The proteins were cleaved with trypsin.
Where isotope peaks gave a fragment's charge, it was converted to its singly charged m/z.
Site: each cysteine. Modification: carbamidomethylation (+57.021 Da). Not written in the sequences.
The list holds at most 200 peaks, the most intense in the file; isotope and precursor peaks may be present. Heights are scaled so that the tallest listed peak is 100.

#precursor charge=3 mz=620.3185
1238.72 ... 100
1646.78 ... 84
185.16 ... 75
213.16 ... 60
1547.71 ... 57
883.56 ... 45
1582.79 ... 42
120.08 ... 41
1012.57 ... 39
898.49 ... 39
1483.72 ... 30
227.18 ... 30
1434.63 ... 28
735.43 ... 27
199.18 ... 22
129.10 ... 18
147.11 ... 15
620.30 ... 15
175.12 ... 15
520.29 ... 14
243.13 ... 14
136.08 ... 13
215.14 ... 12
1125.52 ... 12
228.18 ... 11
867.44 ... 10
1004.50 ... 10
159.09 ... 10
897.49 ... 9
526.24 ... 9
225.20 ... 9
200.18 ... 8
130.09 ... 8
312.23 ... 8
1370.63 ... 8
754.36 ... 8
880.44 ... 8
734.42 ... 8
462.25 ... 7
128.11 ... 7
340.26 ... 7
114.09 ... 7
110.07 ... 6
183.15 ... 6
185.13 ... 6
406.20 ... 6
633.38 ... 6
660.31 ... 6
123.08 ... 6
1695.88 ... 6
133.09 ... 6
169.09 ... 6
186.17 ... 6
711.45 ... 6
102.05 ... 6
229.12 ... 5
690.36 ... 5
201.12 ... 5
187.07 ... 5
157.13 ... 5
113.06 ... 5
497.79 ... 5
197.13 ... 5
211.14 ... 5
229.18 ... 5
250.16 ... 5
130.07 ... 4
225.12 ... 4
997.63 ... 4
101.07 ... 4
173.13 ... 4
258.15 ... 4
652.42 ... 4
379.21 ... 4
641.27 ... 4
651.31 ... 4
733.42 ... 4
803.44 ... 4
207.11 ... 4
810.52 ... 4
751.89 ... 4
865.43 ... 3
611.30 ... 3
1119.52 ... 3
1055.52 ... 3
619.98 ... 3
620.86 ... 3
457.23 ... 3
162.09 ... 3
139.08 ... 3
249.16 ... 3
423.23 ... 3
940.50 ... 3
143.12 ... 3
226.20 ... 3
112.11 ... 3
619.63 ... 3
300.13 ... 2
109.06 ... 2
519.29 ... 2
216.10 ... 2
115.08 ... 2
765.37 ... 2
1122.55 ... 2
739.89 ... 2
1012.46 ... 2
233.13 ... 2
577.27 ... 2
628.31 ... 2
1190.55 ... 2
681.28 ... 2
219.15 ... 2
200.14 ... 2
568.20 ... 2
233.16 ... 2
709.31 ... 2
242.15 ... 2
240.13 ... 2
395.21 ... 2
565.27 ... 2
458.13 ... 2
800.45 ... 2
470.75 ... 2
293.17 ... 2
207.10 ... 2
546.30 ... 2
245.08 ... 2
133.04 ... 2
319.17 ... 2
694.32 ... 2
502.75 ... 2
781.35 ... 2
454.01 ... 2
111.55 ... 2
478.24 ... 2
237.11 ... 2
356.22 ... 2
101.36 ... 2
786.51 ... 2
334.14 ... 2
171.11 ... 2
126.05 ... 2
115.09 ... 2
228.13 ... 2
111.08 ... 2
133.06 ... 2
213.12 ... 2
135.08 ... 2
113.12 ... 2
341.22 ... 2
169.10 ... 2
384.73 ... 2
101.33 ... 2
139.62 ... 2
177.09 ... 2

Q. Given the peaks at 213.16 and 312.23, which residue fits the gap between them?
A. A residue mass of 99.07, that of valine (V), matches the observed gap of 99.07.

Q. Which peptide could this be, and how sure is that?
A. VLVLDEADHLLDM(ox)GFR
Conf.: 0.99

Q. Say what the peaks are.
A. 175.12 [y1] | 379.21 [y3] | 526.24 [y4] | 641.27 [y5] | 754.36 [y6] | 867.44 [y7] | 1004.50 [y8] | 502.75 [y8^2] | 1119.52 [y9] | 1190.55 [y10] | 660.31 [y11^2] | 1434.63 [y12] | 1547.71 [y13] | 1646.78 [y14] | 880.44 [y15^2] | 213.16 [b2] | 312.23 [b3] | 462.25 [y4-CH4SO] | 577.27 [y5-CH4SO] | 690.36 [y6-CH4SO] | 803.44 [y7-CH4SO] | 940.50 [y8-CH4SO] | 470.75 [y8-CH4SO^2] | 1055.52 [y9-CH4SO] | 628.31 [y11-CH4SO^2] | 1370.63 [y12-CH4SO] | 1483.72 [y13-CH4SO] | 1582.79 [y14-CH4SO] | 1695.88 [y15-CH4SO] | 185.16 [a2] | 457.23 [VLDE internal] | 102.05 [immonium E] | 110.07 [immonium H] | 120.08 [immonium F] | 186.17 [a2 M+1]

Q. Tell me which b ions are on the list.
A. b2 and b3.

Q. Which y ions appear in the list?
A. y1, y3, y4, y5, y6, y7, y8, y9, y10, y11, y12, y13, y14 and y15.

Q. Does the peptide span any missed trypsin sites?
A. Count: 0.